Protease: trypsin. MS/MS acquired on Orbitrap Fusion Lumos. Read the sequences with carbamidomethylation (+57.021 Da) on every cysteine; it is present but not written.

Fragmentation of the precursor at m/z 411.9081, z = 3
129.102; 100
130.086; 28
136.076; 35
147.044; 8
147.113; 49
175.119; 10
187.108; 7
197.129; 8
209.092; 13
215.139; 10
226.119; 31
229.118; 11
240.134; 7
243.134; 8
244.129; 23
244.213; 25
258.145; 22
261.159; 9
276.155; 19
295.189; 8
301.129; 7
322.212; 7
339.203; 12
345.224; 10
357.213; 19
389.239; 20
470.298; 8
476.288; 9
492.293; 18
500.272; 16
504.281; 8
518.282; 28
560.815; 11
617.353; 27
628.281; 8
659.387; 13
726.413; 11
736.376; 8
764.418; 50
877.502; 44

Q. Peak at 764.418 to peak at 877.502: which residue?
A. The spacing of 113.084 matches leucine or isoleucine (L/I), whose residue mass is 113.084.

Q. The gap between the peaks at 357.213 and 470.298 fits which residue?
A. gap=113.085; residue=leucine or isoleucine (L/I); residue mass=113.084

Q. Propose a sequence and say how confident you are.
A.
#1 IDKLFVELEK: 99%

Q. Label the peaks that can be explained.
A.
  129.102 y1-H2O
  764.418 y6
  147.113 y1
  877.502 y7
  518.282 y4
  130.086 y1-NH3
  617.353 y5
  244.129 int DK
  258.145 y2-H2O
  389.239 y3
  276.155 y2
  357.213 b3
  500.272 y4-H2O
  339.203 b3-H2O
  229.118 b2
  560.815 y9^2
  215.139 int EL-CO
  261.159 int LF
  470.298 b4
  243.134 int EL
  504.281 int DKLF

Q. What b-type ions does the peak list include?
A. b2, b3 and b4.

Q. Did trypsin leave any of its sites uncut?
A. 1 (after K3).